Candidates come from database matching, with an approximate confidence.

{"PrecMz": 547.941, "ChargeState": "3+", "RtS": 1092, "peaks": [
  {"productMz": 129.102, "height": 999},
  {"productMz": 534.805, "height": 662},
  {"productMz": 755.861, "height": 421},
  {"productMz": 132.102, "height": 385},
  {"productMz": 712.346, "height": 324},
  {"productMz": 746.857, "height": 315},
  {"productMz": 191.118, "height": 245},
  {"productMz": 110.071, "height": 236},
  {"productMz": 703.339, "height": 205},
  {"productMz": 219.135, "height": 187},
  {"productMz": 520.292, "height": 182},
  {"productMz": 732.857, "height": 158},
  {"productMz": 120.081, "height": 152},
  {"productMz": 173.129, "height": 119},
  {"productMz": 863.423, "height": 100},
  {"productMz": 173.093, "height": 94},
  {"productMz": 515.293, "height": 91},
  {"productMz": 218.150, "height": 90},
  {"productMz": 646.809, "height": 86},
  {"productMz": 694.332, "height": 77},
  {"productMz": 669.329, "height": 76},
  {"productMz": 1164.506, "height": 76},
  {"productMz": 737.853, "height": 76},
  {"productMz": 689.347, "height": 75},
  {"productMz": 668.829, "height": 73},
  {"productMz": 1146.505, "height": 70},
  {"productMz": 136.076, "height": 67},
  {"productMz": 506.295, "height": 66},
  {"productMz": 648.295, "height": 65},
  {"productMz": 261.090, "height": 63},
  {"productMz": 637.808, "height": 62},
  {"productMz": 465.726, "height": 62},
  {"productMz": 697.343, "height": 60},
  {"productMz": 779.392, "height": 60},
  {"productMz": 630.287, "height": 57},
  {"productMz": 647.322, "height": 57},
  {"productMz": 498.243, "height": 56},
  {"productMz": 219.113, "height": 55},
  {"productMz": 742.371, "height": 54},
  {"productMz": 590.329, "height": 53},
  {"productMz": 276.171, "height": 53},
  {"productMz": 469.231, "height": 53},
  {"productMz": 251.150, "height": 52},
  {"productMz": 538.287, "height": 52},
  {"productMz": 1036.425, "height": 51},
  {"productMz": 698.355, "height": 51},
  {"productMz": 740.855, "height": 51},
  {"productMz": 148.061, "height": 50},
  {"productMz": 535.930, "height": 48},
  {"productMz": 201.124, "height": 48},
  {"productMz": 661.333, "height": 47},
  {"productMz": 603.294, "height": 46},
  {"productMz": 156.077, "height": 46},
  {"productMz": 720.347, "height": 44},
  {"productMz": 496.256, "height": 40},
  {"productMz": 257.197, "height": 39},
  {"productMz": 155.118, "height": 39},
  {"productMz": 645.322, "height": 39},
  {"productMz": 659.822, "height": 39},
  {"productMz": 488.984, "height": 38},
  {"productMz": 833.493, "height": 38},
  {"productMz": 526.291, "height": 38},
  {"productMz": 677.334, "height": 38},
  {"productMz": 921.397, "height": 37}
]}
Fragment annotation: 132.102 y(1), 219.135 y(2), 779.392 y(7), 219.113 b(2), 590.329 b(5), 863.423 b(8), 668.829 b(12)^2+, 712.346 b(13)^2+, 755.861 b(14)^2+, 201.124 y(2)-H2O, 659.822 b(12)-H2O^2+, 703.339 b(13)-H2O^2+, 746.857 b(14)-H2O^2+, 191.118 a(2), 120.081 imm(F), 669.329 b(12)^2+ isotope
Leading candidate: AFKKDTGDTRESSSI (confidence 99%)
PTMs: none
Monoisotopic mass: 1640.8006 Da
Explained intensity: 37%
Backbone bonds with an ion: 6 of 14
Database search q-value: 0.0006
Protein's organism: Homo sapiens
Order not shown by the fragments: A1-F2, K3-D5, T6-D8, T9-S12

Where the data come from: The study covers Escherichia coli and Homo sapiens. Experimental condition: strain: A549; material: cells. Peptides analyzed as is, no protease digest. The instrument was Orbitrap Exploris 480, and the fragmentation method was HCD.